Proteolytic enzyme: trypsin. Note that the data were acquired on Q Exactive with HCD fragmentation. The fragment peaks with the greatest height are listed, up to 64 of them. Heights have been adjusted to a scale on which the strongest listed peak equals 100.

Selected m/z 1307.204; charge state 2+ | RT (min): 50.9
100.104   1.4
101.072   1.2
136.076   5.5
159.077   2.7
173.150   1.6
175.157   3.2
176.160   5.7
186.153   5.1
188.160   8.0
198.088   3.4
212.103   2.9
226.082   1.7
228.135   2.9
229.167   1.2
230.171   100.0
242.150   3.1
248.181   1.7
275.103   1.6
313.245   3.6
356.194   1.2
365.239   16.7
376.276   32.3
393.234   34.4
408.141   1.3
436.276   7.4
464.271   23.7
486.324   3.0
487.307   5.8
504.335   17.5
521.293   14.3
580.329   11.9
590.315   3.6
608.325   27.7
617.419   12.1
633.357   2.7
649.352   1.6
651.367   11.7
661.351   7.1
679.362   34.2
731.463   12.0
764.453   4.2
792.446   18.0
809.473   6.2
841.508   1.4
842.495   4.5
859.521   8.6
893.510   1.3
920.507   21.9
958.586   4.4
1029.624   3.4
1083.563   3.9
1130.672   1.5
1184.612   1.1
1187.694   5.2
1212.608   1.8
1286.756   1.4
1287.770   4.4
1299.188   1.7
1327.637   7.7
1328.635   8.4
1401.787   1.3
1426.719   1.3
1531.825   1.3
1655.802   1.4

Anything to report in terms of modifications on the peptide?
Yes, record a TMT 6/10/11-plex tag on the N-terminus and a TMT 6/10/11-plex tag on K20.

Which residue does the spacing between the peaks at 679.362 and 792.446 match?
The match is leucine or isoleucine (L/I): gap 113.084, residue mass 113.084.

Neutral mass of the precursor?
Subtract 1.00728 from the m/z and multiply the result by 2: 2612.393 Da.

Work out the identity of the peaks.
376.276 (y(1) +K[TMT6plex]), 504.335 (y(2) +Q), 617.419 (y(3) +L), 731.463 (y(4) +N), 859.521 (y(5) +Q), 958.586 (y(6) +V), 1029.624 (y(7) +A), 1130.672 (y(8) +T), 1187.694 (y(9) +G), 1286.756 (y(10) +V), 1401.787 (y(11) +D), 393.234 (b(1) +[TMT6plex]-Y), 464.271 (b(2) +A), 521.293 (b(3) +G), 608.325 (b(4) +S), 679.362 (b(5) +A), 792.446 (b(6) +L), 920.507 (b(7) +Q), 1083.563 (b(8) +Y), 1212.608 (b(9) +E), 1327.637 (b(10) +D), 1655.802 (b(14)), 486.324 (y(2)-H2O), 487.307 (y(2)-NH3), 842.495 (y(5)-NH3), 590.315 (b(4)-H2O), 661.351 (b(5)-H2O), 365.239 (a(1)), 436.276 (a(2)), 580.329 (a(4)), 651.367 (a(5)), 764.453 (a(6)), 1184.612 (a(9)), 159.077 (internal SA), 228.135 (internal VQ), 242.150 (internal LQ), 356.194 (internal QNL), 408.141 (internal YED), 101.072 (Imm-Q), 136.076 (Imm-Y), 230.171 (intact tag), 1328.635 (b(10) 13C)

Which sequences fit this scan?
[TMT6plex]-YAGSALQYEDVGTAVQNLQK[TMT6plex]
Match confidence: confident

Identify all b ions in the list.
b1, b2, b3, b4, b5, b6, b7, b8, b9, b10 and b14.

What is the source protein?
Vacuolar protein sorting-associated protein VTA1 homolog (Vta1, Q9CR26), residues 280 to 299.

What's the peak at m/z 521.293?
Peak m/z 521.293 -> b(3): the first 3 residues (YAG), charge 1+.